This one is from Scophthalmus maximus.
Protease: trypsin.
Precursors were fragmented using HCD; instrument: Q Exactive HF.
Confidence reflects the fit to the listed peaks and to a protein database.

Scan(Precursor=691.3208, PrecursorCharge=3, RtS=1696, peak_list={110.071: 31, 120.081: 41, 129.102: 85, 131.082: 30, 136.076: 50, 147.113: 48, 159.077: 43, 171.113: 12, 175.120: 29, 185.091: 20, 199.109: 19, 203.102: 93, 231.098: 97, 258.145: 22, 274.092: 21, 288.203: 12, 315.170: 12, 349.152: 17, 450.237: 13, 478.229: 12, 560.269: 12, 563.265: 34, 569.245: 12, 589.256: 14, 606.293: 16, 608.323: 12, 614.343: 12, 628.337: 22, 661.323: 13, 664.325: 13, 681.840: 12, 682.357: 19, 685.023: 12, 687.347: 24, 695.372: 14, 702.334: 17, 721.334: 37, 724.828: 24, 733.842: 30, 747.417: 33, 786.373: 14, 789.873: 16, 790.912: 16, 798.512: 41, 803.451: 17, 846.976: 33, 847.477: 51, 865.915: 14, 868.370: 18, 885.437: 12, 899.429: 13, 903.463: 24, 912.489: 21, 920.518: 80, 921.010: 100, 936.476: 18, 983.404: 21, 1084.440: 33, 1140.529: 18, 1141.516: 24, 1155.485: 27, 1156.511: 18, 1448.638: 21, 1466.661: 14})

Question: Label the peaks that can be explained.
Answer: {"y1": 175.120, "y4": 563.265, "y5": 664.325, "y6": 721.334, "y7": 868.370, "y8": 983.404, "y9": 1084.440, "y10": 1155.485, "y13": 1466.661, "y13++": 733.842, "b2": 159.077, "b3": 258.145, "b4": 315.170, "b5": 478.229, "b6": 606.293, "y10-H2O++": 569.245, "y13-H2O": 1448.638, "y13-H2O++": 724.828, "b6-NH3": 589.256, "b8-H2O": 786.373, "a2": 131.082, "a5": 450.237, "internal-GYQ": 349.152, "immonium Y": 136.076}

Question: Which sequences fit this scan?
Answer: {"SAVGYQPTLATDM(+15.99)GTMQER": "very strong, 99%"}

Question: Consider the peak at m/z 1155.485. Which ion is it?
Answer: The m/z 1155.485 peak is y10, meaning the last 10 residues (ATDMGTMQER), charge 1+.